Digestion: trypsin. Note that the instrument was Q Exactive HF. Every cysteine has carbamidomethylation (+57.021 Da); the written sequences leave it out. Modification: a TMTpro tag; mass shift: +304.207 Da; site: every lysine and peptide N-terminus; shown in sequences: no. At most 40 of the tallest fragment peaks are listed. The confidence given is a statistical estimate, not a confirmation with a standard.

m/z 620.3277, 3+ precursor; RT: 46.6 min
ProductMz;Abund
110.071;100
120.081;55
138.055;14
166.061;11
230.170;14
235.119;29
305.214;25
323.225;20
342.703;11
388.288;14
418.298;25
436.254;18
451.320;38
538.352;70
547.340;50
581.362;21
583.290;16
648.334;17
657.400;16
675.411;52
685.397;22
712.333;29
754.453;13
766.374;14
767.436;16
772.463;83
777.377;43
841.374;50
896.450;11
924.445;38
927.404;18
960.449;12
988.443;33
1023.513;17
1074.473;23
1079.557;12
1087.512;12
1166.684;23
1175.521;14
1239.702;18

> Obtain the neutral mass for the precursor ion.
The value is 1857.961 Da, the product of (m/z − 1.00728) and 3.

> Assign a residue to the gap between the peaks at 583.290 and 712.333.
The observed gap, 129.043, agrees with the residue mass of glutamate (E), 129.043.

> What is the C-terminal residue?
Residue: lysine (K).

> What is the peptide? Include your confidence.
MM(+15.99)EEFVPHSK - 0.98

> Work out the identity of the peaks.
110.071 [imm(H)], 772.463 [y4], 538.352 [y2], 120.081 [imm(F)], 675.411 [y3], 841.374 [b4], 777.377 [b4-64], 924.445 [b5-64], 451.320 [y1], 988.443 [b5], 235.119 [PH internal], 712.333 [b3], 305.214 [cleaved tag], 436.254 [b1], 1023.513 [b6-64], 648.334 [b3-64], 657.400 [y3-18], 583.290 [b2], 754.453 [y4-18], 1087.512 [b6], 960.449 [a5]